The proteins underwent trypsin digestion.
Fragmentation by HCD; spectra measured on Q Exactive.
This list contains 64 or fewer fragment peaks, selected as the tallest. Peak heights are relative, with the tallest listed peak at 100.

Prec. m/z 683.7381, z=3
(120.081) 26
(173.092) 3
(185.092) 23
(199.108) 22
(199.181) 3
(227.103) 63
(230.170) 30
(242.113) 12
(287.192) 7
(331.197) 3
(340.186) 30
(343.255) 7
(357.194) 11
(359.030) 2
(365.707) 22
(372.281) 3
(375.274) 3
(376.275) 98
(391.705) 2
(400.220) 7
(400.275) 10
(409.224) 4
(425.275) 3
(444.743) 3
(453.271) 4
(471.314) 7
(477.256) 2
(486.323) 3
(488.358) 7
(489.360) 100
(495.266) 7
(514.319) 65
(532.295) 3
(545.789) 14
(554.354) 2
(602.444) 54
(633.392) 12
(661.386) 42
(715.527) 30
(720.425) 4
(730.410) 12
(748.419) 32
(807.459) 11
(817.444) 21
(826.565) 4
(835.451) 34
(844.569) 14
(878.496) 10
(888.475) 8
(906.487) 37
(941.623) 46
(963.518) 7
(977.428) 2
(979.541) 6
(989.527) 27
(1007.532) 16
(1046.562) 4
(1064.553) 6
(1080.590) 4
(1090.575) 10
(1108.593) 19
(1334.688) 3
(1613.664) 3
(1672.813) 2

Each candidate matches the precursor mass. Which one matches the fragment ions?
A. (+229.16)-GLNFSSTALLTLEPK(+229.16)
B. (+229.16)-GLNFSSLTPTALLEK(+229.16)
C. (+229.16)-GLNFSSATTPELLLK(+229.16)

Choose C, (+229.16)-GLNFSSATTPELLLK(+229.16). Match counts for b and y ions: 8 for A, 7 for B and 17 for C.

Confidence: 99%
Peaks accounted for: 120.081: F immonium | 173.092: internal AT | 199.108: internal TP | 227.103: internal PE | 230.170: tag ion | 287.192: b1 | 340.186: internal PEL | 372.281: a2 | 376.275: y1 | 400.275: b2 | 453.271: internal PELL | 471.314: y6²⁺ | 486.323: a3 | 489.360: y2 | 514.319: b3 | 602.444: y3 | 633.392: a4 | 661.386: b4 | 715.527: y4 | 720.425: a5 | 730.410: b5-H2O | 748.419: b5 | 807.459: a6 | 817.444: b6-H2O | 826.565: y5-H2O | 835.451: b6 | 844.569: y5 | 878.496: a7 | 888.475: b7-H2O | 906.487: b7 | 941.623: y6 | 979.541: a8 | 989.527: b8-H2O | 1007.532: b8 | 1080.590: a9 | 1090.575: b9-H2O | 1108.593: b9 | 1334.688: b11